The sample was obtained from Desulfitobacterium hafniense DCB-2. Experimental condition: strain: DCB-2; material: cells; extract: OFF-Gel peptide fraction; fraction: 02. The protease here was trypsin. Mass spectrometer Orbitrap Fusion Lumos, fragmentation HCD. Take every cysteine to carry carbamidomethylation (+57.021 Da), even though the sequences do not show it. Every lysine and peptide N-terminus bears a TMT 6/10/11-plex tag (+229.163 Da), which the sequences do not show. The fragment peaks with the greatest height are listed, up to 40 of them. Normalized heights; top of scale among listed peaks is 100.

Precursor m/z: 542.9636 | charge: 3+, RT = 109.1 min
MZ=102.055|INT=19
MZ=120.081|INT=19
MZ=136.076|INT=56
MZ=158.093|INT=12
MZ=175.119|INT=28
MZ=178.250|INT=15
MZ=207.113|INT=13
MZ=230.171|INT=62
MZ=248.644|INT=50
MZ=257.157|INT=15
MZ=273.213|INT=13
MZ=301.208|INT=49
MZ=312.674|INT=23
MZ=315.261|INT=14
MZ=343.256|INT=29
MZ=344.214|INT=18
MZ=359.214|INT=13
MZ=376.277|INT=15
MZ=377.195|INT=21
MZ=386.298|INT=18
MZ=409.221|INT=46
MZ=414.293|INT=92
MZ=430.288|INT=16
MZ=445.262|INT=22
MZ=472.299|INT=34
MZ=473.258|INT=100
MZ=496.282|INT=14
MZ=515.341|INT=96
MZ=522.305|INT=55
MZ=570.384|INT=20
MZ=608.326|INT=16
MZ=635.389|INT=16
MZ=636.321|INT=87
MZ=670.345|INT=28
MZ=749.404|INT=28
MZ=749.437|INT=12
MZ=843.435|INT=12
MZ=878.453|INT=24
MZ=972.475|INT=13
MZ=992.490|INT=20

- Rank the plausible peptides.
  * NEYLENLISFR - 0.99

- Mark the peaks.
  102.055  Imm-E
120.081  Imm-F
136.076  Imm-Y
158.093  y1-NH3
175.119  y1
230.171  tag ion
344.214  b1
409.221  y3
445.262  a2
473.258  b2
496.282  y8++
522.305  y4
608.326  a3
635.389  y5
636.321  b3
749.404  b4
749.437  y6
878.453  b5
992.490  b6